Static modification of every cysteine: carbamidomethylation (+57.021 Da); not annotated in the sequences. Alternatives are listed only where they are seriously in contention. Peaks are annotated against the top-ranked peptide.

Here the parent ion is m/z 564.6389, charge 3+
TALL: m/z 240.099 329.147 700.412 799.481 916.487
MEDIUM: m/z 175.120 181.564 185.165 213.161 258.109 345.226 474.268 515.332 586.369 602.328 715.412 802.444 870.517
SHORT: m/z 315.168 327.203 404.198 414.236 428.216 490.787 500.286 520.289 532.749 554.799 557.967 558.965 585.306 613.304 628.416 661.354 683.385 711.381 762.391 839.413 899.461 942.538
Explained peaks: y1 = 175.120 | y4 = 515.332 | y5 = 628.416 | y8 = 942.538 | b5 = 613.304 | b7++ = 404.198 | b9++ = 532.749 | parent-NH3+++ = 558.965
Putative peptide: DRNNLHGQELGK(+42.01)IR
How sure: probable
Modifications: acetylation on K12 | Molecular formula: C70H118N26O23 | Precursor mass error: +5.1 ppm | Bonds covered: 6 of 13 | From protein: Transcription initiation factor IIF subunit beta (TFG2, P41896) | Measured neutral mass: 1690.895 Da

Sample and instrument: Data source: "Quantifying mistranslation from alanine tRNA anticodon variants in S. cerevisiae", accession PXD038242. Biological source: Saccharomyces cerevisiae. Recorded for this sample: material: cells; medium: medium lacking leucine and uracil. Proteins were subjected to digestion with trypsin. MS instrument: Orbitrap Eclipse | fragmentation: HCD.